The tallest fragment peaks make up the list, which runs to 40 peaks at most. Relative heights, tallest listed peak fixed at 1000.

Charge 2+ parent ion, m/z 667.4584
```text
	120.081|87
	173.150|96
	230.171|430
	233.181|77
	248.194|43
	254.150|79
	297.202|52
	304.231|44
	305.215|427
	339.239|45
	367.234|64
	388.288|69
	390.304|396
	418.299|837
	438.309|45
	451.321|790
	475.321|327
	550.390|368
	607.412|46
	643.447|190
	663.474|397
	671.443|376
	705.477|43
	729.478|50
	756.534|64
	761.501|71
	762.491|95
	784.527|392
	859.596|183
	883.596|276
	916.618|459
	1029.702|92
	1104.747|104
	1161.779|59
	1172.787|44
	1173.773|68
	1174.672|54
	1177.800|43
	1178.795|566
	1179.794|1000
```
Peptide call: (+304.21)-LGPVLVK(+304.21)
Estimated confidence: 98%
Modifications: a TMTpro tag on the N-terminus and a TMTpro tag on K7 | Calculated mass: 1332.8990 Da | Mass error: +2.4 ppm | Matched intensity: 63% | Precursor neutral mass: 1332.902 Da | Peptide ends: one end was not made by the enzyme | Stretches of unproven order: P3-V4
Assignments:
```text
	120.081|87 [?]
	173.150|96 [?]
	230.171|430 [?]
	233.181|77 [?]
	248.194|43 [?]
	254.150|79 [int GPV]
	297.202|52 [?]
	304.231|44 [?]
	305.215|427 [whole tag]
	339.239|45 [?]
	367.234|64 [int GPVL]
	388.288|69 [?]
	390.304|396 [a1]
	418.299|837 [b1]
	438.309|45 [?]
	451.321|790 [y1]
	475.321|327 [b2]
	550.390|368 [y2]
	607.412|46 [?]
	643.447|190 [a4]
	663.474|397 [y3]
	671.443|376 [b4]
	705.477|43 [?]
	729.478|50 [?]
	756.534|64 [a5]
	761.501|71 [?]
	762.491|95 [?]
	784.527|392 [b5]
	859.596|183 [y5]
	883.596|276 [b6]
	916.618|459 [y6]
	1029.702|92 [?]
	1104.747|104 [?]
	1161.779|59 [?]
	1172.787|44 [?]
	1173.773|68 [?]
	1174.672|54 [?]
	1177.800|43 [?]
	1178.795|566 [?]
	1179.794|1000 [?]
```

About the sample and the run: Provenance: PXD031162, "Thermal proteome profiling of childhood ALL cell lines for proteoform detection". The sample derives from Homo sapiens. Thermal proteome profiling of 20 childhood B cell precursor acute lymphoblastic leukemia cell lines was used to detect functional proteoform groups from peptide melting curves and to link proteoform thermal stability to drug sensitivity. Each TMTpro 16-plex set combines eight heating temperatures (41–63 °C) of two cell lines and was deeply fractionated by HiRIEF before LC-MS/MS. The sample: material: cells; health: childhood B cell precursor acute lymphoblastic leukemia; extract: soluble protein after heat treatment; fraction: 56. Proteins were proteolysed with trypsin. Run on Q Exactive HF, fragmented with HCD.